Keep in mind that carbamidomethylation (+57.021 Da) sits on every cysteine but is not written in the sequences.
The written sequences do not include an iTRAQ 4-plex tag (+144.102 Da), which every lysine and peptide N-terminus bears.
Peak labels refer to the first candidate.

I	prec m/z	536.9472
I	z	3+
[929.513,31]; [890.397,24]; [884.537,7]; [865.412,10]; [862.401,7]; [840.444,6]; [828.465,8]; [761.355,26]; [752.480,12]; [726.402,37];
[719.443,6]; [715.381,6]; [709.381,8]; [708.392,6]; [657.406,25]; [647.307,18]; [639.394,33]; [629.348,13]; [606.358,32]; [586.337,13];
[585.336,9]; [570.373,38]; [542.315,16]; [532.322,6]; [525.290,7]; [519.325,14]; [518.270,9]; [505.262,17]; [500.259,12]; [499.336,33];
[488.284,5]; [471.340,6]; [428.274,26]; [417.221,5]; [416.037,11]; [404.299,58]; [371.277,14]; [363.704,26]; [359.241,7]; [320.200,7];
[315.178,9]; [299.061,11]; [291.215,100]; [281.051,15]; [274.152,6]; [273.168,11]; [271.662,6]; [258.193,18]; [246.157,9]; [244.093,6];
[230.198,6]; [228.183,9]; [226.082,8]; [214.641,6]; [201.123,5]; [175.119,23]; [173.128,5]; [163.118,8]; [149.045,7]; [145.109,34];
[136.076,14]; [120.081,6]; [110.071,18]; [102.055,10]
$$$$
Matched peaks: 102.055: immonium E; 145.109: cleaved tag; 273.168: b1; 291.215: y1; 404.299: y2; 417.221: b3; 500.259: b4-18; 518.270: b4; 519.325: y3; 606.358: y4; 647.307: b5; 719.443: y5; 761.355: b6; 862.401: a7; 890.397: b7
Possible sequences:
* QSGTENELSDIK, probability 99%
Precursor mass error: -3.0 ppm
Matched intensity: 36%
Protein: Fibrous sheath-interacting protein 2 (Fsip2, A2ARZ3)
Precursor neutral mass: 1607.820 Da
Residues the ladder does not order: S2-G3

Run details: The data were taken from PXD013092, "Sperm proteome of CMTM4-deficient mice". Sample species: Mus musculus. Sample conditions: material: sperm; itraq mix: Cmtm4 knockout and wild type. Cleaved with trypsin. Measurements were performed with Q Exactive as the instrument.